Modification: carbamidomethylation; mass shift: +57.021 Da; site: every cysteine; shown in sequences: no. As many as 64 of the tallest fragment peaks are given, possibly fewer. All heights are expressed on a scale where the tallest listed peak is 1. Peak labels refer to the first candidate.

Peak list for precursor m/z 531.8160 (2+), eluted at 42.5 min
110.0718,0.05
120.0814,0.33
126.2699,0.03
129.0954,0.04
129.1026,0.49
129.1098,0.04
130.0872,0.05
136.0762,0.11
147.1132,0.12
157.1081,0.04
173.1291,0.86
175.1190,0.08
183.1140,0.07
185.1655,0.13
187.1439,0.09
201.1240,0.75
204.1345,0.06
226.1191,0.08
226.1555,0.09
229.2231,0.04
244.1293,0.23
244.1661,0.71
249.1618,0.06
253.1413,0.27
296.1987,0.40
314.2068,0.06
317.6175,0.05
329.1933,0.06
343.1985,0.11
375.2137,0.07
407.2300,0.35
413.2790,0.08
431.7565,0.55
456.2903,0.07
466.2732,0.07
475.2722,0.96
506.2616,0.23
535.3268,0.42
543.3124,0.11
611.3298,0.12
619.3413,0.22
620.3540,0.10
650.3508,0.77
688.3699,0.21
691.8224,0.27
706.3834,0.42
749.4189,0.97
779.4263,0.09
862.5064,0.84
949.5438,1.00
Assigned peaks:
m/z 147.1132: y1+ +K
m/z 244.1661: y2+ +P
m/z 407.2300: y3+ +Y
m/z 535.3268: y4+ +K
m/z 650.3508: y5+ +D
m/z 749.4189: y6+ +V
m/z 375.2137: y6++
m/z 862.5064: y7+ +L
m/z 431.7565: y7++
m/z 949.5438: y8+ +S
m/z 475.2722: y8++
m/z 201.1240: b2+ +IS
m/z 314.2068: b3+ +L
m/z 413.2790: b4+ +V
m/z 129.1026: y1-H2O+
m/z 130.0872: y1-NH3+
m/z 226.1555: y2-H2O+
m/z 183.1140: b2-H2O+
m/z 296.1987: b3-H2O+
m/z 173.1291: a2+
m/z 244.1293: DK internal
m/z 343.1985: VDK internal
m/z 506.2616: VDKY internal
m/z 136.0762: Y immonium
Interpretation: ISLVDKYPK
P(correct): 99%
Alternatives: -
PTMs: none
Calculated monoisotopic mass: 1061.6121 Da
Source protein: Ketohexokinase (KHK, P50053)
Measured neutral mass: 1061.617 Da

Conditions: The sample analysed here came from Homo sapiens. The fragmentation method was HCD.